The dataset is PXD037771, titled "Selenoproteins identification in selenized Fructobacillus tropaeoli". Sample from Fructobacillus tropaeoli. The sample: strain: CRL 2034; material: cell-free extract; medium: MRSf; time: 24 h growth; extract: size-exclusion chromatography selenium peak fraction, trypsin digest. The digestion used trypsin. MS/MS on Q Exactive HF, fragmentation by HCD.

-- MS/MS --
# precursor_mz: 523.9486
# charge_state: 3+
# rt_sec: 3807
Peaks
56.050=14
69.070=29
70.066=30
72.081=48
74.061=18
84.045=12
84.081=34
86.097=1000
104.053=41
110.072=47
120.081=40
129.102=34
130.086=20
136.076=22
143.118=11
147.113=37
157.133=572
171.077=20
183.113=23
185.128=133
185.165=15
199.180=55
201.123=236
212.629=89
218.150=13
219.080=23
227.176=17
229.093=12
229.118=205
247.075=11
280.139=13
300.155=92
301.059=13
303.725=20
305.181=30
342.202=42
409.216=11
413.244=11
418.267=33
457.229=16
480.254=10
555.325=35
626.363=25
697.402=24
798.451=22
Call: AIDLIDMTAAHLSAK - near certain
Calculated monoisotopic mass: 1568.8232 Da; Matched intensity: 87%; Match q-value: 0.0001; Observed mass: 1568.824 Da; Order not fixed by the main ion series: A1-I2, I5-M7
Marked peaks:
| m/z | ion |
|---|---|
| 74.061 | y1++ |
| 84.081 | Imm-K-NH3 |
| 86.097 | Imm-L/I |
| 104.053 | Imm-M |
| 110.072 | Imm-H |
| 129.102 | y1-H2O |
| 130.086 | y1-NH3 |
| 147.113 | y1 |
| 157.133 | a2 |
| 185.128 | b2 |
| 199.180 | internal LI-CO |
| 201.123 | y2-NH3 |
| 218.150 | y2 |
| 219.080 | internal DM-CO |
| 227.176 | internal LI |
| 229.118 | internal ID |
| 247.075 | internal DM |
| 280.139 | internal AAH |
| 300.155 | b3 |
| 305.181 | y3 |
| 342.202 | internal IDL |
| 413.244 | b4 |
| 418.267 | y4 |
| 457.229 | internal DLID |
| 555.325 | y5 |
| 626.363 | y6 |
| 697.402 | y7 |
| 798.451 | y8 |